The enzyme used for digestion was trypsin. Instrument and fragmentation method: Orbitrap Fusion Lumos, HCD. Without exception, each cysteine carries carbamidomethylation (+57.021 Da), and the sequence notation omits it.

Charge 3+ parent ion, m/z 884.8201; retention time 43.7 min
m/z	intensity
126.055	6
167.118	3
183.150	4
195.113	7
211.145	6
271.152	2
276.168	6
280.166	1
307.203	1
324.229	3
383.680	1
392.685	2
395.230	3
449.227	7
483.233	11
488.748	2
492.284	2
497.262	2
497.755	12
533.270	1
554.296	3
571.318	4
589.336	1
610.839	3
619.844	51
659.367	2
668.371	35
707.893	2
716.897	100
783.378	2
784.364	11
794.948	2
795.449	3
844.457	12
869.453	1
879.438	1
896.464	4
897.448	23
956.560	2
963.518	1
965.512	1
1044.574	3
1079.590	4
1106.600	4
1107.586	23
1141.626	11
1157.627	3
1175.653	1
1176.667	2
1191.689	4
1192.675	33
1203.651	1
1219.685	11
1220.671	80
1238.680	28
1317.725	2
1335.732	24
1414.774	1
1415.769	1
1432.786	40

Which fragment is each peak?
276.168 -> y2+ +TR, 533.270 -> y5+ +GAE, 844.457 -> y8+ +PTI, 1044.574 -> y10+ +SL, 1141.626 -> y11+ +P, 571.318 -> y11++, 1238.680 -> y12+ +P, 619.844 -> y12++, 1335.732 -> y13+ +P, 668.371 -> y13++, 1432.786 -> y14+ +P, 716.897 -> y14++, 271.152 -> b2+ +RN, 483.233 -> b4+ +PN[Deamidated], 784.364 -> b7+ +ATE, 392.685 -> b7++, 897.448 -> b8+ +L, 449.227 -> b8++, 497.755 -> b9++ +P, 1107.586 -> b10+ +L, 554.296 -> b10++, 1220.671 -> b11+ +L, 610.839 -> b11++, 1317.725 -> b12+ +P, 659.367 -> b12++, 1414.774 -> b13+ +P, 707.893 -> b13++, 1415.769 -> y14-NH3+, 383.680 -> b7-H2O++, 879.438 -> b8-H2O+, 488.748 -> b9-H2O++, 1203.651 -> b11-NH3+, 869.453 -> a8+, 1079.590 -> a10+, 1192.675 -> a11+, 167.118 -> int PP-CO, 183.150 -> int LP-CO, 195.113 -> int PP, 211.145 -> int LP, 324.229 -> int LPL, 395.230 -> int PPSL, 492.284 -> int PPPSL, 589.336 -> int PPPPSL

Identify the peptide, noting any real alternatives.
RNPN[Deamidated]ATELPLLPPPPSLPTIGAETR (90%) or RN[Deamidated]PNATELPLLPPPPSLPTIGAETR (10%)
Positional isomers that this scan does not fully resolve.

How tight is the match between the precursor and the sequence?
Against the calculated m/z of 884.8167, the error is +3.8 ppm.

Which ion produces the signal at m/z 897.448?
You are looking at b8+ at m/z 897.448, which corresponds to the first 8 residues (RNPNATEL), charge 1+.